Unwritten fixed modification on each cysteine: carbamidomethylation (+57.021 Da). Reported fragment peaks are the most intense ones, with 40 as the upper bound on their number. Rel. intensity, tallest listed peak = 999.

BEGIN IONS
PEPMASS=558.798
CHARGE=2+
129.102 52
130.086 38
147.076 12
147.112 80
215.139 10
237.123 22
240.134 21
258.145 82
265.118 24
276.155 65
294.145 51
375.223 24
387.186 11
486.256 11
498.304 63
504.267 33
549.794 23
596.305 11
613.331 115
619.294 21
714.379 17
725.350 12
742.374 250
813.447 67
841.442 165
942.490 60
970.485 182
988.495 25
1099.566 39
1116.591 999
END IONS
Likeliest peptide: RLLDDEVEK
Conf.: very high
Next best: n/a
PTMs: none; Calculated monoisotopic mass: 1115.5823 Da; Matched intensity: 92%; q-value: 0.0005; Residues the ladder does not order: R1-D4
Peak assignments: 129.102 = y1-H2O, 130.086 = y1-NH3, 147.112 = y1, 258.145 = y2-H2O, 276.155 = y2, 375.223 = y3, 486.256 = y4-H2O, 498.304 = b4, 504.267 = y4, 549.794 = prec-H2O++, 596.305 = b5-NH3, 613.331 = b5, 619.294 = y5, 714.379 = a6, 725.350 = b6-NH3, 742.374 = b6, 813.447 = a7, 841.442 = b7, 942.490 = a8, 970.485 = b8, 1116.591 = prec

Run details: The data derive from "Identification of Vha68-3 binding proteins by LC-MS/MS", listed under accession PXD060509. The sample was taken from Drosophila melanogaster. Sample conditions: strain: S2 cell line; material: cells; extract: anti-HA immunoprecipitate, in-gel digest. For digestion, trypsin was used. Run on Orbitrap Fusion Lumos. Fragment m/z values are singly charged equivalents where a charge could be assigned, and as recorded otherwise.